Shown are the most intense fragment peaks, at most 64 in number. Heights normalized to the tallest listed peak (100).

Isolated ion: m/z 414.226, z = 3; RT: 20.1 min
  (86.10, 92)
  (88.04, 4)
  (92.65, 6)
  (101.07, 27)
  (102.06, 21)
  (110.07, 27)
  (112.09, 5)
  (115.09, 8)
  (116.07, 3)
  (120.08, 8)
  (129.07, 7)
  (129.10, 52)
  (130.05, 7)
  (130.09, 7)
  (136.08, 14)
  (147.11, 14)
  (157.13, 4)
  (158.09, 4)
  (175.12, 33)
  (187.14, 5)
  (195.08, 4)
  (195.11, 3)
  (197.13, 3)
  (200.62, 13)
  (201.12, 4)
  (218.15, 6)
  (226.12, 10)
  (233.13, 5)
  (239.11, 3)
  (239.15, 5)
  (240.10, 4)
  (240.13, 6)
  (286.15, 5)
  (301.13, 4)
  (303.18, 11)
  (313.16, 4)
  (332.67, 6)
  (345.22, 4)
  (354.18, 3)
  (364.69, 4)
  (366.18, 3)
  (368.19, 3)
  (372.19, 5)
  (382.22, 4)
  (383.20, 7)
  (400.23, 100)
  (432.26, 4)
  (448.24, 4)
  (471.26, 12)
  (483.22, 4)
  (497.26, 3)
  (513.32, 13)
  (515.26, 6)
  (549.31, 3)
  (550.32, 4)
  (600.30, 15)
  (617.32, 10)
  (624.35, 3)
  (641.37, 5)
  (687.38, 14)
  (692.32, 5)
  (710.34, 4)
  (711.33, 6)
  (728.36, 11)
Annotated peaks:
175.12	y1 +R
303.18	y2 +Q
400.23	y3 +P
200.62	y3(2+)
513.32	y4 +L
641.37	y5 +Q
372.19	b3 +KQD
471.26	b4 +V
600.30	b5 +E
728.36	b6 +Q
158.09	y1-NH3
286.15	y2-NH3
382.22	y3-H2O
383.20	y3-NH3
624.35	y5-NH3
239.15	b2-H2O
240.13	b2-NH3
120.08	b2-H2O(2+)
354.18	b3-H2O
710.34	b6-H2O
711.33	b6-NH3
226.12	internal PQ
86.10	imm(L/I)
88.04	imm(D)
101.07	imm(Q)
102.06	imm(E)
112.09	imm(R-NH3)
Candidate sequences:
* KQDVEQLPQR (confidence 0.99)
PTMs: none | Chemical formula: C52H89N17O18 | Calculated mass: 1239.6571 Da | Bonds covered: 7 of 9 | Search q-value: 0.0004 | Protein: NADPH oxidase activator 1 (A0A671WS66) | Protein positions: 187-196 | Taxon: Sparus aurata | Neutral mass: 1239.656 Da | Residues whose order the peaks leave open: K1-D3

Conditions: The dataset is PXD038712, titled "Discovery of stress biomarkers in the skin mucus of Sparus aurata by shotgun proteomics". The analysed material came from Sparus aurata. Experimental condition: material: skin mucus; treatment: hypoxia. Proteolytic enzyme: trypsin. Acquisition was done on Q Exactive.